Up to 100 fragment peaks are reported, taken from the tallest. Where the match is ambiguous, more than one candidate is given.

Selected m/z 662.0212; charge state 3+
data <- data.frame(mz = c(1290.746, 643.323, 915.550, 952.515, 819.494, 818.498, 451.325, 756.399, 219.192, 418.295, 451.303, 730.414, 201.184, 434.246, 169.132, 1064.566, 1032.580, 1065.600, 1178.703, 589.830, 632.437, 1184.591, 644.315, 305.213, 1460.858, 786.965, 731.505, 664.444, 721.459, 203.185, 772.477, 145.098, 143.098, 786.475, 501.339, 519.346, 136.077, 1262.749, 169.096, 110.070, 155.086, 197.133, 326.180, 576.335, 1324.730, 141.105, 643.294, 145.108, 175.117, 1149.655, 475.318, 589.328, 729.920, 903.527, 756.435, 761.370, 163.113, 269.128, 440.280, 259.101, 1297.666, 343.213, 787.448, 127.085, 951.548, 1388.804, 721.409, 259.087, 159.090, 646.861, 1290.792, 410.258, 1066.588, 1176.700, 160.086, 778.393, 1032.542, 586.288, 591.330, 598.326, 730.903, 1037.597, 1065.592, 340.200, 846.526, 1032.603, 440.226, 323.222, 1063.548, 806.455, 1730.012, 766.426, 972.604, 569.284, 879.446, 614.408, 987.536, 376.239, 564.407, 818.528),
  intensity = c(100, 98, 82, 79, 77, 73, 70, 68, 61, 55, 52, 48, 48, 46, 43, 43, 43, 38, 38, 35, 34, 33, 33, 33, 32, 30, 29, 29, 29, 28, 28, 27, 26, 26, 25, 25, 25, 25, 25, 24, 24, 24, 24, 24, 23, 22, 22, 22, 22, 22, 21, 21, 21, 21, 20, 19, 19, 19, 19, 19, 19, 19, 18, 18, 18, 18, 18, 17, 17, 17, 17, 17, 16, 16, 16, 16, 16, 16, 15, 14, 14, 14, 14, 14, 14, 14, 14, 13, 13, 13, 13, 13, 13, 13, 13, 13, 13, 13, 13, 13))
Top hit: [iTRAQ8plex]-LTLVDGEPVLGENPAR
Est. probability: 99%
PTMs: an iTRAQ 8-plex tag on the N-terminus
Bonds covered: 12 of 15
Peak identities: 175.117 [y1] | 305.213 [whole tag] | 326.180 [y3-NH3] | 343.213 [y3] | 418.295 [b1] | 440.226 [y4-NH3] | 501.339 [b2-H2O] | 519.346 [b2] | 569.284 [y5-NH3] | 586.288 [y5] | 614.408 [b3-H2O] | 632.437 [b3] | 643.323 [y6] | 731.505 [b4] | 756.399 [y7] | 818.528 [a5] | 846.526 [b5] | 903.527 [b6] | 952.515 [y9] | 1032.580 [b7] | 1063.548 [y10-H2O] | 1064.566 [y10-NH3]

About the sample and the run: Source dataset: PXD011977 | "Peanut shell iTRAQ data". Species sampled: Arachis hypogaea. Conditions of this sample: run type: fraction series; material: shell; extract: high-pH reversed-phase peptide fraction; itraq channels: mixed treatment conditions. The digestion used trypsin. The data come from TripleTOF 5600.